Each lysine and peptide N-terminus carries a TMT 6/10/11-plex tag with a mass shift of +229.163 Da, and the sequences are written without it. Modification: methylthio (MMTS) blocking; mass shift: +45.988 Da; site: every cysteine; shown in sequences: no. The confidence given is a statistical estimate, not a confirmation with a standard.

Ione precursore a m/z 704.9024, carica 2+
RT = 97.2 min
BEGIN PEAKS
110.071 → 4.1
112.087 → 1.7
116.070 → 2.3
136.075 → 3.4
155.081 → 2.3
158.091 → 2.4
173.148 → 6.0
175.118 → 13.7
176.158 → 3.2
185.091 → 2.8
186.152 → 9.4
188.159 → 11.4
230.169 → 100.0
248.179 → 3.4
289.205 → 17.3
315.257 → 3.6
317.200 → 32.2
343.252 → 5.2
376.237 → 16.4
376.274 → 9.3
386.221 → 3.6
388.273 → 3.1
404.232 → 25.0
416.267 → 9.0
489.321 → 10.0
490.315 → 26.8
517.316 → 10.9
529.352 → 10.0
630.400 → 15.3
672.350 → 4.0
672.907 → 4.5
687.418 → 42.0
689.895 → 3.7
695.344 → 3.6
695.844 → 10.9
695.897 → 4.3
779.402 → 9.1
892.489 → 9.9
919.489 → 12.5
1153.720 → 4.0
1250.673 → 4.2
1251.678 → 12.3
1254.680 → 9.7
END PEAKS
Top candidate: SSIISSDGGK
Confidence: firm, 99%
Modifications: only the fixed ones
Formula: C54[13C]8H107N13[15N]2O21
Precursor mass error: -5.1 ppm
Matched intensity: 63%
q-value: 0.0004
Source protein: Filamin-A-interacting protein 1 (Filip1, Q8K4T4)
Taxon: Rattus norvegicus
Marked peaks:
y1	376.274
y3	490.315
y6	779.402
y7	892.489
b1	317.200
b2	404.232
b3	517.316
b4	630.400
b7	919.489
y2-NH3	416.267
b2-H2O	386.221
a1	289.205
a2	376.237
a3	489.321
parent-H2O^2+	695.897
whole tag	230.169

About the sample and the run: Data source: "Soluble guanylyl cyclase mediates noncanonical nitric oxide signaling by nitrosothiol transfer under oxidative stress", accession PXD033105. The study's record names Mus musculus and Rattus norvegicus. Digestion: trypsin. The instrument was Q Exactive HF.